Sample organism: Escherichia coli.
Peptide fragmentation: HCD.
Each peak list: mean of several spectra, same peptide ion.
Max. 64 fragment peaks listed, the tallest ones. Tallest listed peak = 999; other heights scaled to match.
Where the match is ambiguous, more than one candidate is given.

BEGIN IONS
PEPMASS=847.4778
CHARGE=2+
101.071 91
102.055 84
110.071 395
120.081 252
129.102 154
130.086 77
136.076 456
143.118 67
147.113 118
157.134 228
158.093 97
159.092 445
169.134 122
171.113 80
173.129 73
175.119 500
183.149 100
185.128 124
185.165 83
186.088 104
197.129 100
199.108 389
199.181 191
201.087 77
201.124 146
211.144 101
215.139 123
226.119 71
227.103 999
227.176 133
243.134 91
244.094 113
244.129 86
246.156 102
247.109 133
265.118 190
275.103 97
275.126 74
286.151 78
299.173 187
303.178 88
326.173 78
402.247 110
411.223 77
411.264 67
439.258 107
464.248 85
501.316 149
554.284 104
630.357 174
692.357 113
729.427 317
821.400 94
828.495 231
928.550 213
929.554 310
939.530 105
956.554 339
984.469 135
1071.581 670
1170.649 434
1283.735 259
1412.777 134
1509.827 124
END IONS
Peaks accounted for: imm. Q 101.071, imm. E 102.055, a2+ 157.134, y1-NH3+ 158.093, y1+ 175.119, b2+ 185.128, y2-NH3+ 286.151, y2+ 303.178, y3+ 402.247, b4+ 411.223, PELV internal 439.258, y4+ 501.316, PELVD internal 554.284, y5+ 630.357, y6+ 729.427, y7+ 828.495, y8-NH3+ 939.530, y8+ 956.554, y9+ 1071.581, y10+ 1170.649, y11+ 1283.735, y12+ 1412.777, y13+ 1509.827
Leading candidate: ALPELVDQVVEVVQR
Confidence in the match: 99%
Elemental formula: C75H128N20O24 | Monoisotopic mass: 1692.9410 Da | Explained intensity: 40% | Cleavages seen: 13 of 14 | Residues whose order the peaks leave open: A1-L2